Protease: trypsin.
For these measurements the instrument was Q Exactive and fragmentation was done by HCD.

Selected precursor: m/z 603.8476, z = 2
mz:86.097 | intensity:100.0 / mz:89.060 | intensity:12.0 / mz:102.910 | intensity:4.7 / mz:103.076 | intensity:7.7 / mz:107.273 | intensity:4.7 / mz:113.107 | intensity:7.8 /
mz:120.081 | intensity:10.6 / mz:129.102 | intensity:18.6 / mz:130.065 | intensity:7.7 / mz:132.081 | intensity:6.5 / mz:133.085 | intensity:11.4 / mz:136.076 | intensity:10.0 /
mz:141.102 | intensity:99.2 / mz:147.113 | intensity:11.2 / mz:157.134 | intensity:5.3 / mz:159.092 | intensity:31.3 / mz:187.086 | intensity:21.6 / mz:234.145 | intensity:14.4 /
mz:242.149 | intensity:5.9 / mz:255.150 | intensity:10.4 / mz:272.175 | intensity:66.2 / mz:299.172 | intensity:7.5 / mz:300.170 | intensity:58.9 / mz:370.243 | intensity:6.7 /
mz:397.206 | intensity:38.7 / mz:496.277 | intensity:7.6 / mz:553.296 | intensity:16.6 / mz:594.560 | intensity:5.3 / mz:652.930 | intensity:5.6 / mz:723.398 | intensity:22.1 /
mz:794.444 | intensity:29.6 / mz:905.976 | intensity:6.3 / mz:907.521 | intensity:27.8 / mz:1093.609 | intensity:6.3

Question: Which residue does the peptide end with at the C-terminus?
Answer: Lysine, written K.

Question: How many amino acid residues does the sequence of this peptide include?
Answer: A total of 11 residues.

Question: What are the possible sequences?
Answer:
1) IWLAGLGVYSK: confident

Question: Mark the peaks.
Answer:
| m/z | ion |
|---|---|
| 86.097 | imm L/I |
| 129.102 | y1-H2O |
| 136.076 | imm Y |
| 147.113 | y1 |
| 159.092 | imm W |
| 234.145 | y2 |
| 242.149 | int(LAG) |
| 272.175 | a2 |
| 299.172 | int(AGLG) |
| 300.170 | b2 |
| 397.206 | y3 |
| 496.277 | y4 |
| 553.296 | y5 |
| 723.398 | y7 |
| 794.444 | y8 |
| 907.521 | y9 |
| 1093.609 | y10 |

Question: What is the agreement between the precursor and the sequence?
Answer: From the calculated m/z, 603.8477, an error of -0.2 ppm follows.

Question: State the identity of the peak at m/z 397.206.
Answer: m/z 397.206 corresponds to y3, i.e. the last 3 residues (YSK), charge 1+.

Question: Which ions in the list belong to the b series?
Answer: b2.